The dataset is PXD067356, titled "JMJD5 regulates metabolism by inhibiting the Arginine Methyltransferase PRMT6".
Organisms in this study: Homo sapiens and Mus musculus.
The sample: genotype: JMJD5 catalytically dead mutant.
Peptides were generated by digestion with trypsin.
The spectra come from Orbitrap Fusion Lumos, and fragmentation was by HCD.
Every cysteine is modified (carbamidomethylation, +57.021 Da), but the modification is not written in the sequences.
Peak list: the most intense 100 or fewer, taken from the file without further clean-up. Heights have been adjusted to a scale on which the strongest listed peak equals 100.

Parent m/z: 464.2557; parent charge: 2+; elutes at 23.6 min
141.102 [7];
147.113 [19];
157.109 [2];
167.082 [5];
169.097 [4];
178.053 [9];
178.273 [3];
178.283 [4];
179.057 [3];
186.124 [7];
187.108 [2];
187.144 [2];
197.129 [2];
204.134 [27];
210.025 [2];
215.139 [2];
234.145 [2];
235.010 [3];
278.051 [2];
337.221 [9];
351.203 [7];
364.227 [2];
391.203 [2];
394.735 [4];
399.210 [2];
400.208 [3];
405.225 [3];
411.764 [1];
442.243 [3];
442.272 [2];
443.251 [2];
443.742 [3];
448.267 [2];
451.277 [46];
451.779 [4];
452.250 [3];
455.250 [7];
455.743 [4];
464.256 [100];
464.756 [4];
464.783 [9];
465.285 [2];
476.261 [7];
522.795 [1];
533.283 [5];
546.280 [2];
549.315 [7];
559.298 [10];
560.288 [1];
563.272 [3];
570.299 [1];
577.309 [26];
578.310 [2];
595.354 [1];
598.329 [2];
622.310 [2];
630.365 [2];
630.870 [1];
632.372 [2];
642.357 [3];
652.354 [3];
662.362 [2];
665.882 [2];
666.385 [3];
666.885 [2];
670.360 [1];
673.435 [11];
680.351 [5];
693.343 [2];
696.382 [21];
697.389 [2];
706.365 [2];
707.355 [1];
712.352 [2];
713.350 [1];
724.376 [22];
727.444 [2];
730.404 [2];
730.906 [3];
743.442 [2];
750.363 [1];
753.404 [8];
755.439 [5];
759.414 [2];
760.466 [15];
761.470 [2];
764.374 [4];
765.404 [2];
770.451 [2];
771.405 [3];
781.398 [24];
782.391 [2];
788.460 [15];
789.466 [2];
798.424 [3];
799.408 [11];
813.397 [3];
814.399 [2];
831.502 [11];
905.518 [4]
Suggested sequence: RTFATFGK (prob. 0.99)
Modifications: none | Molecular formula: C43H66N12O11 | Calculated mass: 926.4974 Da | Intensity explained: 53% | Bonds covered: 7 of 7 | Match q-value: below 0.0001 | Measured neutral mass: 926.497 Da | Order not shown by the fragments: none
Assignments: prec^2 at 464.256 | y2 at 204.134 | b5 at 577.309 | b7 at 781.398 | b6 at 724.376 | a6 at 696.382 | y1 at 147.113 | b5-H2O at 559.298 | a7 at 753.404 | y3 at 351.203 | prec-H2O^2 at 455.250 | y2-H2O at 186.124 | a5 at 549.315 | b4 at 476.261 | b7-NH3 at 764.374 | prec-NH3^2 at 455.743 | prec^2 isotope at 464.756 | y4 at 452.250 | b3 at 405.225 | y7 at 771.405 | y2-NH3 at 187.108 | a4 at 448.267 | a6 isotope at 697.389 | b5 isotope at 578.310 | b7^2 at 391.203 | b6-H2O at 706.365 | y6 at 670.360 | b6-NH3 at 707.355 | b5-NH3 at 560.288
Probably co-isolated: YNHPQGFFSHR, 3+, precursor 463.89. Ions: y3 at 399.210 | y4 at 546.280 | y5 at 693.343 | y6 at 750.363